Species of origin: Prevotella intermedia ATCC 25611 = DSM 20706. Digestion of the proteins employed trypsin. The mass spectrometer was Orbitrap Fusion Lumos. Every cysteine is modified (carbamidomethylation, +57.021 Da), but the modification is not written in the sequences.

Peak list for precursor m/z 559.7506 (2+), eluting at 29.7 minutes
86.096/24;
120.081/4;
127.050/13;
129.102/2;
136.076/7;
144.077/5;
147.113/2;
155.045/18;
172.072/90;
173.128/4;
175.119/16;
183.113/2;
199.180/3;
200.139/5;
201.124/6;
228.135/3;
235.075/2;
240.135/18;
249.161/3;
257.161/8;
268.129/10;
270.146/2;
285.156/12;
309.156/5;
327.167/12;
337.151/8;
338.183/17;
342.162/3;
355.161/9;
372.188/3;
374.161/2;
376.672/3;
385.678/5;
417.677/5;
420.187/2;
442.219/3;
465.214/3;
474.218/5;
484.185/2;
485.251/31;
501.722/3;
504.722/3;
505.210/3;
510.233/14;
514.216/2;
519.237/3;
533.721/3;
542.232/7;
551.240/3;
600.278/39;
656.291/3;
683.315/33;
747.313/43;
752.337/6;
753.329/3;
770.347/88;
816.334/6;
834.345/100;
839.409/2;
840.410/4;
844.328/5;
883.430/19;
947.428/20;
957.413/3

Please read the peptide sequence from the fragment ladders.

Neutral mass 1117.487 Da (precursor m/z 559.7506, 2+).

Series: y; read from: C-terminus; start: water plus a proton (19.018):
y1 175.119: +156.101 = R
y2 338.183: +163.064 = Y
y3 485.251: +147.068 = F
y4 600.278: +115.027 = D
y5 747.313: +147.035 = M(+15.99)
y6 834.345: +87.032 = S
y7 947.428: +113.083 = L/I
From the last y ion up to MH+: 171.07 = possibly G + N (order not shown)

b ions read from the N-terminal end; the starting point is a proton (1.007):
b2 172.072: +171.065 = possibly G + N (order not shown)
b3 285.156: +113.084 = L/I
b4 372.188: +87.032 = S

What the steps support is <gap 171.065>LSM(ox)DFYR; they leave the rest open. Each L may be isoleucine.

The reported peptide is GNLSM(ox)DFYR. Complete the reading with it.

171.065 Da is GN, whose residues add up to 171.064.
Total: 1117.486 Da calculated, 1117.487 Da from the precursor.

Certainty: confident
Identified fragments:
- y6, 834.345
- b2, 172.072
- y6-CH4SO, 770.347
- y5, 747.313
- y4, 600.278
- y5-CH4SO, 683.315
- y3, 485.251
- immonium L/I, 86.096
- y7, 947.428
- y7-CH4SO, 883.430
- b2-NH3, 155.045
- y2, 338.183
- y1, 175.119
- b3, 285.156
- b3-NH3, 268.129
- b4-NH3, 355.161
- a3, 257.161
- immonium Y, 136.076
- y6-H2O, 816.334
- internal LS, 201.124
- internal NL-CO, 200.139
- y7++, 474.218
- y6-CH4SO++, 385.678
- y6++, 417.677
- a2, 144.077
- internal LS-CO, 173.128
- immonium F, 120.081
- y5-CH4SO++, 342.162
- y7-H2O++, 465.214
- internal NL, 228.135
- prec-NH3++, 551.240
- b4, 372.188
- y7-CH4SO++, 442.219
- internal LS-H2O, 183.113
- y5++, 374.161
- internal SM(ox), 235.075